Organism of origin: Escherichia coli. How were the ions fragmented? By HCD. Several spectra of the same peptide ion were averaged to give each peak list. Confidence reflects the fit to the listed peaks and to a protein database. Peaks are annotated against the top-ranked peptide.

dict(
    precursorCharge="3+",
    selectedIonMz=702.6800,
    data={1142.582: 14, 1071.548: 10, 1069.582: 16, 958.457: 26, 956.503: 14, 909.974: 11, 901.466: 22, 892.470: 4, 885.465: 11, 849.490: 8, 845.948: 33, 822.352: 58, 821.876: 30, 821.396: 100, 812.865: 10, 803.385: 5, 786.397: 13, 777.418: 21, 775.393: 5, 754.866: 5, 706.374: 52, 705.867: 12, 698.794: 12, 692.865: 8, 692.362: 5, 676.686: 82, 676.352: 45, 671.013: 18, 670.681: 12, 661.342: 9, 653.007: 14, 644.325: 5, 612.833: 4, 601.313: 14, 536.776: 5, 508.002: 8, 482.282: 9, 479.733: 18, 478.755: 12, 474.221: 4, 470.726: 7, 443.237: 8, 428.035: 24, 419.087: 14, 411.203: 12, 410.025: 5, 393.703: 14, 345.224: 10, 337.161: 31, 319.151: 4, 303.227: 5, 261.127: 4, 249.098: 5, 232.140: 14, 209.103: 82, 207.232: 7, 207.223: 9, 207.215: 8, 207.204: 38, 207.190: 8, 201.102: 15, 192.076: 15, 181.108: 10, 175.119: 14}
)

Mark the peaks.
175.119 (y1+); 232.140 (y2+); 345.224 (y3+); 482.282 (y4+); 706.374 (y6+); 209.103 (b2+); 337.161 (b3+); 474.221 (b4+); 644.325 (b6+); 786.397 (b8+); 393.703 (b8++); 885.465 (b9+); 443.237 (b9++); 956.503 (b10+); 478.755 (b10++); 1069.582 (b11+); 803.385 (y7-NH3+); 319.151 (b3-H2O+); 181.108 (a2+)

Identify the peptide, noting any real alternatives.
AHQHGIAAVALH(+79.97)NSHHIGR (prob. 99%)

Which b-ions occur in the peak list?
b2, b3, b4, b6, b8, b9, b10 and b11.